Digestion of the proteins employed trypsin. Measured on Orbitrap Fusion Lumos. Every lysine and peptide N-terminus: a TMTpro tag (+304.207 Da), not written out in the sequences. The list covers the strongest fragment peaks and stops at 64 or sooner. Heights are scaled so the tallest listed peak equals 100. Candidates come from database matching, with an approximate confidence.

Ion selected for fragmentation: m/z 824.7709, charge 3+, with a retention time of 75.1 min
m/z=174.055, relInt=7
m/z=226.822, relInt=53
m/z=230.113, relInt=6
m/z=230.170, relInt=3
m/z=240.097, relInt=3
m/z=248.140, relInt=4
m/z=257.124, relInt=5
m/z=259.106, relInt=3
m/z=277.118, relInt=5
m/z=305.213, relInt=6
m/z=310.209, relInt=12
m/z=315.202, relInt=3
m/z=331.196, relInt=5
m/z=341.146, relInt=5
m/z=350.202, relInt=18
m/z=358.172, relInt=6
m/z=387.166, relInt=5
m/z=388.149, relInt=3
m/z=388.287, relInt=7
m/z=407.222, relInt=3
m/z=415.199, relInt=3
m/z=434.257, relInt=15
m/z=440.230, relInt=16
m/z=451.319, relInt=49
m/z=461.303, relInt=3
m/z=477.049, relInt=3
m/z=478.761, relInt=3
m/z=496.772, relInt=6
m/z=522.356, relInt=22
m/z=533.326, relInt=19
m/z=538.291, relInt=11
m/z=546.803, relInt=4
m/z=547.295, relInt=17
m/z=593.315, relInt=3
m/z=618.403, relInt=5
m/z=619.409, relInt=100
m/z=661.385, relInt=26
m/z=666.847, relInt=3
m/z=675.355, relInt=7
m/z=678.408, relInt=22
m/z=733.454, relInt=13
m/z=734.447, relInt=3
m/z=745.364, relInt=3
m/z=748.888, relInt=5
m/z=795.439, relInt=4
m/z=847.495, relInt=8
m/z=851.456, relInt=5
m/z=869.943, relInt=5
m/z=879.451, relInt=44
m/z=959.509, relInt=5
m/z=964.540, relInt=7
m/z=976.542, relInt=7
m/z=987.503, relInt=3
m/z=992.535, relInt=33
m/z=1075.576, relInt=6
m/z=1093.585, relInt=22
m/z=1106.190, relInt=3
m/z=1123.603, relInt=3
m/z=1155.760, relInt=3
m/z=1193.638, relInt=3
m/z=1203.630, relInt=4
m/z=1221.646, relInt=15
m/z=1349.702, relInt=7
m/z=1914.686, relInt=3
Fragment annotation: [(451.319, "y(1)"), (522.356, "y(2)"), (619.409, "y(3)"), (310.209, "y(3)++"), (733.454, "y(4)"), (847.495, "y(5)"), (976.542, "y(6)"), (1123.603, "y(7)"), (434.257, "b(1)"), (533.326, "b(2)"), (661.385, "b(3)"), (879.451, "b(4)"), (992.535, "b(5)"), (1093.585, "b(6)"), (1221.646, "b(7)"), (1349.702, "b(8)"), (959.509, "y(6)-NH3"), (1075.576, "b(6)-H2O"), (1203.630, "b(7)-H2O"), (851.456, "a(4)"), (964.540, "a(5)"), (230.113, "internal TQ"), (257.124, "internal QQ"), (259.106, "internal FE-H2O"), (277.118, "internal FE"), (358.172, "internal TQQ"), (305.213, "tag ion")]
Peptide call: EVQW(diox)LTQQFENNPAK
Estimated confidence: fairly high
Mods: dioxidation on W4
Elemental formula: C98[13C]14H172N24[15N]4O34
Precursor error: -1.3 ppm
Share of listed intensity explained: 63%
Backbone bonds with an ion: 14 of 14
From protein: oxoglutarate dehydrogenase (succinyl-transferring) (sucA, Q6MJP2)
Taxon: Bdellovibrio bacteriovorus
Order taken from the database: none